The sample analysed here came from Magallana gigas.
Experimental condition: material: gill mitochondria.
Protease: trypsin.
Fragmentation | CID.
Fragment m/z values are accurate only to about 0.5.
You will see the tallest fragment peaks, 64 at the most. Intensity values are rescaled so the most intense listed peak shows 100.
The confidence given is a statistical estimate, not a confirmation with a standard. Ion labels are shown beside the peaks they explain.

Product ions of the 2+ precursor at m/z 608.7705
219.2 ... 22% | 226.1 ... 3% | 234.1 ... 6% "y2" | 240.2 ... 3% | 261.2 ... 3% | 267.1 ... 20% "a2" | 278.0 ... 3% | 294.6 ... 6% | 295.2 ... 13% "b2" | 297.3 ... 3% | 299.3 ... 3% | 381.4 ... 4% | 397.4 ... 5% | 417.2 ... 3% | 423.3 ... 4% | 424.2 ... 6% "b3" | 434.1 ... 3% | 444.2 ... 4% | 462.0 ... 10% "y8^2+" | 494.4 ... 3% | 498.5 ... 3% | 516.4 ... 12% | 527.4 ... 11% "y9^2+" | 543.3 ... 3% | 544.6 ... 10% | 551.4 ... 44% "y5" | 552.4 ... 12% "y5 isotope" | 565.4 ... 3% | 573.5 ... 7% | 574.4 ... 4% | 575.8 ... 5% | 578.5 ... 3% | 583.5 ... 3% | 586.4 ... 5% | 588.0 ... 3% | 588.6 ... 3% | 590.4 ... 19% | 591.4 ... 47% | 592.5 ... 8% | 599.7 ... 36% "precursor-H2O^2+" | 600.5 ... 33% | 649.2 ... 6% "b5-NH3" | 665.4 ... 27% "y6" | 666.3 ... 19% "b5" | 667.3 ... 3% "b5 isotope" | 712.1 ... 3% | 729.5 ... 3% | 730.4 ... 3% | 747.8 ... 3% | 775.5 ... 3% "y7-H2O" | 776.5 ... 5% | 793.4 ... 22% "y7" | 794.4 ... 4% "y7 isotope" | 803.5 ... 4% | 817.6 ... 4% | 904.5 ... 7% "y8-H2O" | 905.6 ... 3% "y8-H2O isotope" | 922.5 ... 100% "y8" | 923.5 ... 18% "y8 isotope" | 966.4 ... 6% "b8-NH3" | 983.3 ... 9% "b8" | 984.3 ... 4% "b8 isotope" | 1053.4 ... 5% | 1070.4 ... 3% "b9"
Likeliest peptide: YMEQNPGYSK [almost certain, 99%]
Monoisotopic mass: 1215.5230 Da; Intensity explained: 59%; Bond coverage: 7 of 9; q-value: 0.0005; Stretches of unproven order: P6-Y8